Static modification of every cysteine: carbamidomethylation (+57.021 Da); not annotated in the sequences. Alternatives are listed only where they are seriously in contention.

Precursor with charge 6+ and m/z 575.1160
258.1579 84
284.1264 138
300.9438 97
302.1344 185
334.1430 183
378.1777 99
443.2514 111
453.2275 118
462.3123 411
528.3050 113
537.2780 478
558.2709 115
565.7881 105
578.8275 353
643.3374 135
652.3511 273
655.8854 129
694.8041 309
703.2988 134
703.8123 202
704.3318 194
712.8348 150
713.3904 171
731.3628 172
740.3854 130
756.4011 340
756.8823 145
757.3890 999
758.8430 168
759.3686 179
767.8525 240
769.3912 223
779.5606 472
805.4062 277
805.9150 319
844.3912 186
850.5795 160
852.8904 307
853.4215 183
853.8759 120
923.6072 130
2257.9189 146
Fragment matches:
y7(2+) 443.2514
y9(2+) 528.3050
y10(2+) 578.8275
y11-H2O(2+) 643.3374
y11(2+) 652.3511
b12-H2O(2+) 694.8041
b12(2+) 703.8123
y6 757.3890
b13-H2O(2+) 758.8430
b13(2+) 767.8525
y13(2+) 805.9150
b15-NH3(2+) 844.3912
b15(2+) 852.8904
Top candidate: EGSTHNWQHITDQIGMFCFTGLKPEQVER
Match probability: 0.90
Also possible: nothing close
Modified residues: only the fixed ones
Elemental formula: C150H225N43O47S2
Theoretical neutral mass: 3444.5979 Da
Mass error: +15.8 ppm
Explained intensity: 40%
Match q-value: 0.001
From protein: Aspartate aminotransferase, mitochondrial (GOT2, P00505)
Protein's organism: Homo sapiens
Neutral mass: 3444.652 Da

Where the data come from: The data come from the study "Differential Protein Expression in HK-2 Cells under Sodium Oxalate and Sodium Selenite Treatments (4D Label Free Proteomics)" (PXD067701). The material is from Homo sapiens. Experimental condition: strain: HK-2; material: cells. The enzyme used for digestion was trypsin. The peptide ions were fragmented by HCD; the mass spectrometer was Q Exactive.